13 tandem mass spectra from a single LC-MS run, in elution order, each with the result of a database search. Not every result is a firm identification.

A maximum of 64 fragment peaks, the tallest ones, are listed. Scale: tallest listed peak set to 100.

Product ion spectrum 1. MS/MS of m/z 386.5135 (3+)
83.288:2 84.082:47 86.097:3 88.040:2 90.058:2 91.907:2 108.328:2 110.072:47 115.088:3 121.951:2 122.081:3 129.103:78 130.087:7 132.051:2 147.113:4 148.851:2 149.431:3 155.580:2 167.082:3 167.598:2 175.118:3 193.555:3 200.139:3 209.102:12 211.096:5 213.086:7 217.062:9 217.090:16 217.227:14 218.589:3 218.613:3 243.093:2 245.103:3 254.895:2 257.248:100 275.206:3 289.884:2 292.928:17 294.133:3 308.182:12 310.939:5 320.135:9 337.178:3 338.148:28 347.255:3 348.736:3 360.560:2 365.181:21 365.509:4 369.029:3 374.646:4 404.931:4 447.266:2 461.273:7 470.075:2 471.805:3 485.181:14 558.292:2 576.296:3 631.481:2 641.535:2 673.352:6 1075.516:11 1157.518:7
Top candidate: HAEM[Oxidation]PDDAKK
Posterior probability: 0.99
PTMs: oxidation on M4
Calculated monoisotopic mass: 1156.5183 Da
Bonds covered: 7 of 9
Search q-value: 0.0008
Source protein: Nucleosome assembly protein 1-like 5 (NAP1L5, Q96NT1)
Residues whose order the peaks leave open: H1-A2, D7-A8
Fragment assignments:
mz,ion
84.082,imm(K-NH3)
88.040,imm(D)
110.072,imm(H)
129.103,y1-H2O
130.087,y1-NH3
147.113,y1
209.102,b2
243.093,b4^2
275.206,y2
320.135,b3-H2O
337.178,y6^2
338.148,b3
365.181,parent-CH4SO^3
461.273,y4
485.181,b4
558.292,y5-H2O
576.296,y5
673.352,y6
1157.518,parent

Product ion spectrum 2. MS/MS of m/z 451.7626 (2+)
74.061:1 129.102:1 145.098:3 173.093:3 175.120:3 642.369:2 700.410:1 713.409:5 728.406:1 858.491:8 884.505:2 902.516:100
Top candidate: TAAARVSAR
Posterior probability: 0.90
PTMs: none
Calculated monoisotopic mass: 901.5094 Da
Bonds covered: 2 of 8
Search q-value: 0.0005
Source protein: Putative peripheral benzodiazepine receptor-related protein (TSPO, B1AH88)
Residues whose order the peaks leave open: T1-A2, A3-A8
Fragment assignments:
mz,ion
74.061,a1
145.098,a2
173.093,b2
175.120,y1
642.369,y6-NH3
700.410,a8
713.409,y7-NH3
728.406,b8
902.516,parent

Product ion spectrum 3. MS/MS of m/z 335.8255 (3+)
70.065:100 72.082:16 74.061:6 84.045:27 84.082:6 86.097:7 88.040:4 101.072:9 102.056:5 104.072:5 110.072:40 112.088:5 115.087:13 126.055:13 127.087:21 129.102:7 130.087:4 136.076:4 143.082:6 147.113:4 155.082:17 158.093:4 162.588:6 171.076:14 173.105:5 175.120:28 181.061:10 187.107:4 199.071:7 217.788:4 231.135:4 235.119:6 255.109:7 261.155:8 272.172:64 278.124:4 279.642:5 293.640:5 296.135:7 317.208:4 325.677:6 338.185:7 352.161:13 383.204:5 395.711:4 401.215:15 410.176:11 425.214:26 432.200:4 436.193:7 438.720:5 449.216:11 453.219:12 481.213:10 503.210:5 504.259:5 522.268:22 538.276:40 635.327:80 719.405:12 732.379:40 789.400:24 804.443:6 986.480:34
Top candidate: unknown

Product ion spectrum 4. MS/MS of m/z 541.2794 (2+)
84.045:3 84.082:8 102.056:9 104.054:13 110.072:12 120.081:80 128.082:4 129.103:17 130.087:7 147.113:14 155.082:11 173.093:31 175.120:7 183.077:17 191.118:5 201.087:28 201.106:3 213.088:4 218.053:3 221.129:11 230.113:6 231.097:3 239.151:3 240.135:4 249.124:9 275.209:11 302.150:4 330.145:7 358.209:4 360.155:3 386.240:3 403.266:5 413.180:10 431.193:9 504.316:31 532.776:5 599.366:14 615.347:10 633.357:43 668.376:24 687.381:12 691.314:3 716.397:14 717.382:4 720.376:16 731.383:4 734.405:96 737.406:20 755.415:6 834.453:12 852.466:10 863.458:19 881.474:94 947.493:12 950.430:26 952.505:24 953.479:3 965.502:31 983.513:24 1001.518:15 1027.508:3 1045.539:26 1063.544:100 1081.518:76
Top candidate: EAFTETQKK
Posterior probability: 0.99
PTMs: none
Calculated monoisotopic mass: 1080.5451 Da
Bonds covered: 8 of 8
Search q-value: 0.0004
Residues whose order the peaks leave open: none
Fragment assignments:
mz,ion
84.045,imm(E-H2O)
84.082,imm(K-NH3)
102.056,a1
120.081,imm(F)
129.103,y1-H2O
130.087,y1-NH3
147.113,y1
173.093,a2
183.077,b2-H2O
201.087,b2
213.088,int TE-H2O
221.129,int FT-CO
230.113,int TQ
231.097,int TE
249.124,int FT
275.209,y2
330.145,b3-H2O
358.209,int TQK
386.240,y3-NH3
403.266,y3
431.193,b4-H2O
504.316,y4
615.347,y5-H2O
633.357,y5
716.397,y6-H2O
717.382,y6-NH3
734.405,y6
863.458,y7-H2O
881.474,y7
952.505,y8

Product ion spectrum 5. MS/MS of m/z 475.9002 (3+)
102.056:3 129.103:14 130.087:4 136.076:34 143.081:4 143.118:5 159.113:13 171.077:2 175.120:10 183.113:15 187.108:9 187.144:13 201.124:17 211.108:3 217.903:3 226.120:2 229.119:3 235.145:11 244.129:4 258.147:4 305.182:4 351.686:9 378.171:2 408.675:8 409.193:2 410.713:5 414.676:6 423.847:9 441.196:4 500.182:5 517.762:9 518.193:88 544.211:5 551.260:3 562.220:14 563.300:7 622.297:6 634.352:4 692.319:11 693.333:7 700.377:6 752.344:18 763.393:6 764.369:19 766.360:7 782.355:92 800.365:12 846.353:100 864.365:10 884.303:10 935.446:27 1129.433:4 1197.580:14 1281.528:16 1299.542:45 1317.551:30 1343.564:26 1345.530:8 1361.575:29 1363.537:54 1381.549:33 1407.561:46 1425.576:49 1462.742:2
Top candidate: EVYVDKSQGDASK
Posterior probability: 0.90
PTMs: none
Calculated monoisotopic mass: 1424.6783 Da
Bonds covered: 6 of 12
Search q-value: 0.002
Source protein: Filamin-A (FLNA, P21333)
Residues whose order the peaks leave open: E1-V2, S7-D10, A11-K13
Fragment assignments:
mz,ion
102.056,a1
129.103,y1-H2O
130.087,y1-NH3
136.076,imm(Y)
201.124,a2
211.108,b2-H2O
229.119,b2
305.182,y3
410.713,y8^2
517.762,y10^2
692.319,y7
935.446,y9
1197.580,y11

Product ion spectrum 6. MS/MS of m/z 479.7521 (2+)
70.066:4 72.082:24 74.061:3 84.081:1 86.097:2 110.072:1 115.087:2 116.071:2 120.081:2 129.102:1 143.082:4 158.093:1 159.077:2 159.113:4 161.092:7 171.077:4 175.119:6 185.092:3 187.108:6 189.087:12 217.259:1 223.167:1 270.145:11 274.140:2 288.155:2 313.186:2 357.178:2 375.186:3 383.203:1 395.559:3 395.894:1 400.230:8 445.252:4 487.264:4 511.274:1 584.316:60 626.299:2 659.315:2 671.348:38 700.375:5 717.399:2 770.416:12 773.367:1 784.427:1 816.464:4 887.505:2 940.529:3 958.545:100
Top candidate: TSVSPSPAGR
Posterior probability: 0.99
PTMs: none
Calculated monoisotopic mass: 957.4880 Da
Bonds covered: 6 of 9
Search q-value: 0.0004
Source protein: Dedicator of cytokinesis protein 4 (DOCK4, Q8N1I0)
Residues whose order the peaks leave open: T1-S2, P7-G9
Fragment assignments:
mz,ion
70.066,imm(P)
72.082,imm(V)
74.061,a1
158.093,y1-NH3
159.113,int SV-CO
161.092,a2
171.077,b2-H2O
175.119,y1
185.092,int SP
187.108,int SV
189.087,b2
270.145,b3-H2O
274.140,int SVS
288.155,b3
357.178,b4-H2O
375.186,b4
383.203,y4-NH3
400.230,y4
487.264,y5
584.316,y6
671.348,y7
770.416,y8

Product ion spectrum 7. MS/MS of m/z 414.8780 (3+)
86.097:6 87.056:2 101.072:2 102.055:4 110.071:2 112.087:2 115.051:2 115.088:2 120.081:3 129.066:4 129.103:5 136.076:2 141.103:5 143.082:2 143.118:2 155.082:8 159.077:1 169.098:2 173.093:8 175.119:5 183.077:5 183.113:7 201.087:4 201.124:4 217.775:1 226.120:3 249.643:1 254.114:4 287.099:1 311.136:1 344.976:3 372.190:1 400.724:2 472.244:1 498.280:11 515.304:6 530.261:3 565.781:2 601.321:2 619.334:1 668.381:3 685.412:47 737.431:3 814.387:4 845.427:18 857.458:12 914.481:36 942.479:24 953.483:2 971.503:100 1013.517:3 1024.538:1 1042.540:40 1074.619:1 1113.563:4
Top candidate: EAAGGGDGLPRSR
Posterior probability: 0.99
PTMs: none
Calculated monoisotopic mass: 1241.6113 Da
Bonds covered: 8 of 12
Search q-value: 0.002
Source protein: Adenylate cyclase type 2 (ADCY2, Q08462)
Residues whose order the peaks leave open: E1-A2, G8-L9, P10-S12
Fragment assignments:
mz,ion
86.097,imm(L/I)
87.056,int GG-CO
101.072,int AG-CO
102.055,a1
112.087,imm(R-NH3)
115.051,int GG
115.088,int AA-CO
129.066,int AG
143.082,int AA
173.093,a2
175.119,y1
183.077,b2-H2O
201.087,b2
249.643,y4-NH3^2
254.114,b3-H2O
287.099,int GGGD
311.136,b4-H2O
400.724,y7^2
498.280,y4-NH3
515.304,y4
668.381,y6-NH3
685.412,y6
857.458,y8
914.481,y9
953.483,y10-H2O
971.503,y10
1024.538,y11-H2O
1042.540,y11

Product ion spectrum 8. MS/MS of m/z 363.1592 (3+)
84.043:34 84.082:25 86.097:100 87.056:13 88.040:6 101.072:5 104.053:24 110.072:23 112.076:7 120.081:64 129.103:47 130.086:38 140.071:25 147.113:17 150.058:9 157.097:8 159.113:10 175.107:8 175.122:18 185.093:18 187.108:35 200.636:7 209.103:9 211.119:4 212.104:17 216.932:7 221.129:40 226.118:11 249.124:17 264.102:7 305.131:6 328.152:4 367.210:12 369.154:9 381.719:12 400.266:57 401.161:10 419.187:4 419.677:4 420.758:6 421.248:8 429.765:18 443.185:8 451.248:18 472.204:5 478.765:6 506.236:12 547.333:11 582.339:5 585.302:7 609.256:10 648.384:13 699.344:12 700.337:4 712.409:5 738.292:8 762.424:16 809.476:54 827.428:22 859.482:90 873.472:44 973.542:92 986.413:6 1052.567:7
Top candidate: TTFEHAHNM
Posterior probability: 0.99
PTMs: none
Calculated monoisotopic mass: 1086.4553 Da
Bonds covered: 8 of 8
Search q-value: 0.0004
Source protein: Elongation factor 2 (EEF2, P13639)
Residues whose order the peaks leave open: none
Fragment assignments:
mz,ion
84.043,imm(E-H2O)
87.056,imm(N)
104.053,imm(M)
110.072,imm(H)
120.081,imm(F)
150.058,y1
175.107,a2
185.093,b2-H2O
264.102,y2
305.131,y5^2
401.161,y3
443.185,y7^2
472.204,y4
609.256,y5
738.292,y6
986.413,y8
Probable co-eluting peptide: QTPNTFPKR, charge 3, m/z 363.53; its peaks: y3 400.266, y4 547.333, y5 648.384, y6 762.424, y7 859.482

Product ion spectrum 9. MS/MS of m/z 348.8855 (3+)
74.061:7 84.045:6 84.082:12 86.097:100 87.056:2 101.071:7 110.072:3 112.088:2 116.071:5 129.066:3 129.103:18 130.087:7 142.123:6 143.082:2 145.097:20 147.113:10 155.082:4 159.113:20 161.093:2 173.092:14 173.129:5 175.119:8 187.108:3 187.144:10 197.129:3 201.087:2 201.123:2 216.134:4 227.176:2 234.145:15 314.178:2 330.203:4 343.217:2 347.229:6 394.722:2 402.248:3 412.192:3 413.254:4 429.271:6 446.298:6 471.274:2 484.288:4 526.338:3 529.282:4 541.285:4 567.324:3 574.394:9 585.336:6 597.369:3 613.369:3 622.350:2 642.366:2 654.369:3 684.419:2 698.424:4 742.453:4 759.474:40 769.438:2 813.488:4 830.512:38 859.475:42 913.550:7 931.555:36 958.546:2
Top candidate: ITAGQKVISK
Posterior probability: 0.99
PTMs: none
Calculated monoisotopic mass: 1043.6339 Da
Bonds covered: 8 of 9
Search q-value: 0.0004
Source protein: Lysine-specific demethylase 4A (KDM4A, O75164)
Residues whose order the peaks leave open: G4-Q5
Fragment assignments:
mz,ion
74.061,y1^2
84.045,imm(Q-NH3)
84.082,imm(K-NH3)
86.097,imm(L/I)
101.071,imm(Q)
129.066,int AG
129.103,y1-H2O
130.087,y1-NH3
145.097,int TA-CO
147.113,y1
155.082,int TA-H2O
173.092,int TA
173.129,int IS-CO
187.144,a2
197.129,b2-H2O
201.123,int IS
216.134,y2-H2O
234.145,y2
330.203,y3-NH3
343.217,y6-NH3^2
347.229,y3
413.254,int GQKV
429.271,y4-NH3
446.298,y4
574.394,y5
698.424,b7
742.453,y7-NH3
759.474,y7
813.488,y8-NH3
830.512,y8
913.550,y9-H2O
931.555,y9

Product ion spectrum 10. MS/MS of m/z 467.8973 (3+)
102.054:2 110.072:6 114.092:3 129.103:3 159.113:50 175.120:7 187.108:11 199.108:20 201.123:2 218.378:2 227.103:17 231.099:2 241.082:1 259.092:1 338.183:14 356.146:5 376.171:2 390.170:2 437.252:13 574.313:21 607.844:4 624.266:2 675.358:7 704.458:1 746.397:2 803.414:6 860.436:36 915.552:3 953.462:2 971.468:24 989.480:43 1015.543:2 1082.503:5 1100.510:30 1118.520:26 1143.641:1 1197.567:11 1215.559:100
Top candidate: SVPEEGGATHVYR
Posterior probability: 0.99
PTMs: none
Calculated monoisotopic mass: 1400.6684 Da
Bonds covered: 11 of 12
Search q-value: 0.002
Source protein: A-kinase-interacting protein 1 (AKIP1, Q9NQ31)
Residues whose order the peaks leave open: S1-V2
Fragment assignments:
mz,ion
102.054,imm(E)
110.072,imm(H)
159.113,a2
175.120,y1
187.108,b2
199.108,int PE-CO
227.103,int PE
231.099,int EE-CO
241.082,int EE-H2O
259.092,int EE
338.183,y2
356.146,int PEE
437.252,y3
574.313,y4
675.358,y5
746.397,y6
803.414,y7
860.436,y8
971.468,y9-H2O
989.480,y9
1100.510,y10-H2O
1118.520,y10
1197.567,y11-H2O
1215.559,y11

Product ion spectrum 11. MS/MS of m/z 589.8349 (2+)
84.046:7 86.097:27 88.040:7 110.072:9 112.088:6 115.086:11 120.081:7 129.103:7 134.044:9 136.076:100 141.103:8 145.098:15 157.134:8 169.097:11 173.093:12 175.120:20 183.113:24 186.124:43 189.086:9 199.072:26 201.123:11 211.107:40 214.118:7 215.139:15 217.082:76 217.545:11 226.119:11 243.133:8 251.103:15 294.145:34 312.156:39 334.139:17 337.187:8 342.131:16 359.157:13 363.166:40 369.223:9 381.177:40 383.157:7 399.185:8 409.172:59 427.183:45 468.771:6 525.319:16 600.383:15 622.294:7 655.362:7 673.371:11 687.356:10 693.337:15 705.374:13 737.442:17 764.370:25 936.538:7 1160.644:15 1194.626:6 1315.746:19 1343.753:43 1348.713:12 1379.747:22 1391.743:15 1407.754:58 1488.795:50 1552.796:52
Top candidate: EIAQHALQLR
Posterior probability: 0.90
PTMs: none
Calculated monoisotopic mass: 1177.6568 Da
Bonds covered: 5 of 9
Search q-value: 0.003
Source protein: Mitochondrial disaggregase (CLPB, Q9H078)
Residues whose order the peaks leave open: A3-Q4, A6-L9
Fragment assignments:
mz,ion
84.046,imm(E-H2O)
86.097,imm(L/I)
110.072,imm(H)
112.088,imm(R-NH3)
175.120,y1
215.139,a2
243.133,b2
369.223,y6^2
468.771,y8^2
525.319,y9^2
600.383,y5
737.442,y6
936.538,y8

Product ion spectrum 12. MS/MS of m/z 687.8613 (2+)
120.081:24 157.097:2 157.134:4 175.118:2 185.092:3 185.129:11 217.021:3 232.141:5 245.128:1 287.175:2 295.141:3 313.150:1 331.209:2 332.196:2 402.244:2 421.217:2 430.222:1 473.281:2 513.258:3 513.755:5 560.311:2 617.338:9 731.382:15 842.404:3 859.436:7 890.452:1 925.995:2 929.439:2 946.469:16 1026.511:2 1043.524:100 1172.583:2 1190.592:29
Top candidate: LAFPSQNGSAAVGR
Posterior probability: 0.99
PTMs: none
Calculated monoisotopic mass: 1373.7052 Da
Bonds covered: 12 of 13
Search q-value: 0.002
Source protein: Lysosomal-trafficking regulator (LYST, Q99698)
Residues whose order the peaks leave open: L1-A2
Fragment assignments:
mz,ion
120.081,imm(F)
157.097,int VG
157.134,a2
175.118,y1
185.092,int PS
185.129,b2
232.141,y2
245.128,int FP
295.141,int PSQ-H2O
313.150,int PSQ
331.209,y3
332.196,b3
402.244,y4
421.217,y9-H2O^2
430.222,y9^2
473.281,y5
513.258,y11-H2O^2
513.755,y11-NH3^2
560.311,y6
617.338,y7
731.382,y8
842.404,y9-NH3
859.436,y9
929.439,y10-NH3
946.469,y10
1026.511,b11-H2O
1043.524,y11
1172.583,y12-H2O
1190.592,y12

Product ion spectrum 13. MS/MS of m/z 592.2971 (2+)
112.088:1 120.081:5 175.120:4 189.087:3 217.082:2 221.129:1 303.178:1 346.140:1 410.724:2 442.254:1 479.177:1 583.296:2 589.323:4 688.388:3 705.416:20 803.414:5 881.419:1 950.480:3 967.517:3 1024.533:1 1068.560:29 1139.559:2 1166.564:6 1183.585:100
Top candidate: DTFDVFRQR
Posterior probability: 0.99
PTMs: none
Calculated monoisotopic mass: 1182.5782 Da
Bonds covered: 6 of 8
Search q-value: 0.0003
Source protein: SURP and G-patch domain-containing protein 2 (SUGP2, Q8IX01)
Residues whose order the peaks leave open: V5-R7
Fragment assignments:
mz,ion
112.088,imm(R-NH3)
120.081,imm(F)
175.120,y1
189.087,a2
217.082,b2
303.178,y2
346.140,b3-H2O
410.724,y6^2
442.254,y3-NH3
479.177,b4
583.296,parent-H2O^2
589.323,y4-NH3
688.388,y5-NH3
705.416,y5
803.414,y6-NH3
881.419,b7
950.480,y7-NH3
967.517,y7
1068.560,y8
1183.585,parent

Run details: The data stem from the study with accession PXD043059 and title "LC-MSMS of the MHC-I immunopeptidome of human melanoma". The sample is from Homo sapiens. Sample conditions: extract: MHC class I immunoprecipitated peptides. These are peptides measured without any protease digest. Acquired on orbitrap.